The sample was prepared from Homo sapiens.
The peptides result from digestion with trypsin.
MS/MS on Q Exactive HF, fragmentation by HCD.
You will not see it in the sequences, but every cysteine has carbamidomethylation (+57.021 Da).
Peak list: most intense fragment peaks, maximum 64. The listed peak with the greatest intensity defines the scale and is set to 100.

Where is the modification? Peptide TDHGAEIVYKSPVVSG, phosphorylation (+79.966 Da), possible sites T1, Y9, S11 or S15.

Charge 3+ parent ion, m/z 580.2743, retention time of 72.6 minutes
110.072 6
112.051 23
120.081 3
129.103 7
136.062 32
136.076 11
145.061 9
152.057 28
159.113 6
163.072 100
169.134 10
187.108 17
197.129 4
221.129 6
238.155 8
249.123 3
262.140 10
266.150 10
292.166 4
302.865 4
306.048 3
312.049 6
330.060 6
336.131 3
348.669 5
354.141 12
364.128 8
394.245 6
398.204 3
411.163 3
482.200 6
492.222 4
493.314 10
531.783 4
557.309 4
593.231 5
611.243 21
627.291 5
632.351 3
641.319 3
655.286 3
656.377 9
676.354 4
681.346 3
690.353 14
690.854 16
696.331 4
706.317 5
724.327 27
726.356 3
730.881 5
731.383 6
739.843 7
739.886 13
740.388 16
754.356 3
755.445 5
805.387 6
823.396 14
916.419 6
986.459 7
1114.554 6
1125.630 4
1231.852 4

S11 is the modified position, so the peptide reads TDHGAEIVYKS(ph)PVVSG. Ion(s) b9 at 986.459 and b10 at 1114.554: match for S11, no match for Y9. y2 at 163.072 and y3 at 262.140 can be matched with the modification on S11, but not with it on S15. S11 fits b3 at 354.141, b6 at 611.243 and b7 at 724.327; the alternative, T1, fails to.

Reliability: 99%
Identified fragments: 110.072 = immonium H, 136.076 = immonium Y, 145.061 = y2-18, 159.113 = VS-28 internal, 163.072 = y2, 169.134 = PV-28 internal, 187.108 = VS internal, 197.129 = PV internal, 262.140 = y3, 292.166 = YK internal, 336.131 = b3-18, 354.141 = b3, 364.128 = S(ph)PV internal, 411.163 = b4, 482.200 = b5, 492.222 = KS(ph)PV internal, 593.231 = b6-18, 611.243 = b6, 690.353 = b13-98^2, 690.854 = b13-98^2 iso1, 696.331 = a7, 706.317 = b7-18, 724.327 = b7, 739.886 = b14-98^2, 740.388 = b14-98^2 iso1, 805.387 = b8-18, 823.396 = b8, 916.419 = y8, 986.459 = b9, 1114.554 = b10